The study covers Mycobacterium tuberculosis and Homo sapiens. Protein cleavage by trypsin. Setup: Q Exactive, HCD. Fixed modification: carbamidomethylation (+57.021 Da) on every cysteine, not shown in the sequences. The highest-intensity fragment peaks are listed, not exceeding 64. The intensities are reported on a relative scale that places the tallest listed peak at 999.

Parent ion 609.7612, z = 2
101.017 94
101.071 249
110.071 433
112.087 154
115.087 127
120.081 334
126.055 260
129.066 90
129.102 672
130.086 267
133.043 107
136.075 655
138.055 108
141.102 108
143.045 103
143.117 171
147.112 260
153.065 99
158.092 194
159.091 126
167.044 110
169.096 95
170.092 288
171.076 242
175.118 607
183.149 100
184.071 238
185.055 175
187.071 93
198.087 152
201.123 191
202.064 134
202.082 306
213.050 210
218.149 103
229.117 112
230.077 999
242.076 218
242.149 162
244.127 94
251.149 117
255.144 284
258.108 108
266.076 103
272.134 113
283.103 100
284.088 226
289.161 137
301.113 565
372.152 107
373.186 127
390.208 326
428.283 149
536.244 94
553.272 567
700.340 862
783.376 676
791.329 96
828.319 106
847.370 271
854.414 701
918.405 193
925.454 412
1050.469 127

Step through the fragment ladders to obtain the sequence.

The precursor appears at m/z 609.7612 with charge 2+; its neutral mass is 1217.508 Da.

y series, read from the C-terminus, beginning at water plus a proton (19.018):
y1 175.118: +156.100 = R
y2 289.161: +114.043 = N
y3 390.208: +101.047 = T
y4 553.272: +163.064 = Y
y5 700.340: +147.068 = F
y6 847.370: +147.030 = M(+15.99)
y7 918.405: +71.035 = A
The last y ion falls 300.11 short of MH+, which corresponds to a gap that may be H + Y, or N + W (this step gives no order)

b-ion series, N-terminus onward, starting at 1.007 (a proton):
b2 230.077: +229.070 = a gap that may be D + N (this step gives no order)
b3 301.113: +71.036 = A
b4 372.152: +71.039 = A

Result: <gap 229.070>AAM(+15.99)FYTNR, incomplete where a mass is shown.

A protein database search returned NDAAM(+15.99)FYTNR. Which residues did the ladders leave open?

Gap 229.070 -> ND (229.070)
Peptide mass: 1217.514 Da (calculated).

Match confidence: 0.99
Labelled peaks: y1 (175.118), y2 (289.161), y3 (390.208), y4 (553.272), y5 (700.340), y6 (847.370), y7 (918.405), b2 (230.077), b3 (301.113), b4 (372.152), y1-NH3 (158.092), y2-NH3 (272.134), y3-NH3 (373.186), y4-NH3 (536.244), y6-CH4SO (783.376), y7-CH4SO (854.414), y8-CH4SO (925.454), b2-NH3 (213.050), b3-H2O (283.103), b3-NH3 (284.088), a2 (202.082), internal-DA (187.071), internal-DAA (258.108), imm. R-NH3 (112.087), imm. F (120.081), imm. Y (136.075)